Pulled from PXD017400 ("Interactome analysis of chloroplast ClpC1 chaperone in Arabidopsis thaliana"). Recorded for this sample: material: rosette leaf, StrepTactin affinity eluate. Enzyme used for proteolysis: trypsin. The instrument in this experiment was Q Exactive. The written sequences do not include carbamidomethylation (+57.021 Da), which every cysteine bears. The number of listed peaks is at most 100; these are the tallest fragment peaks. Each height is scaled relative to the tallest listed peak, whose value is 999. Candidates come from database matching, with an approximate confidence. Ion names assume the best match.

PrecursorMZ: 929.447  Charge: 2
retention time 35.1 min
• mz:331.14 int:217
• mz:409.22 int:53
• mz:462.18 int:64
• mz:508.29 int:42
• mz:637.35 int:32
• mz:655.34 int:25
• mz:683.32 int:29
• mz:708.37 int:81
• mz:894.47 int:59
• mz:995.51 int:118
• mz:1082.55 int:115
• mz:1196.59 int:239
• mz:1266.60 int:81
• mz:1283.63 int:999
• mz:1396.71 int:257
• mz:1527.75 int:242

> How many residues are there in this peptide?
The peptide has 17 residues.

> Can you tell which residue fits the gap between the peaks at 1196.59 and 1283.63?
The gap equals 87.04 and corresponds to serine (S), which has a residue mass of 87.03.

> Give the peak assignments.
409.22	y3 +FSR
508.29	y4 +V
708.37	y6 +AE
894.47	y8 +SV
995.51	y9 +T
1082.55	y10 +S
1196.59	y11 +N
1283.63	y12 +S
1396.71	y13 +I
1527.75	y14 +M
331.14	b3 +AVC
462.18	b4 +M
1266.60	y12-NH3

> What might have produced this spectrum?
AVCMISNSTSVAEVFSR (99%)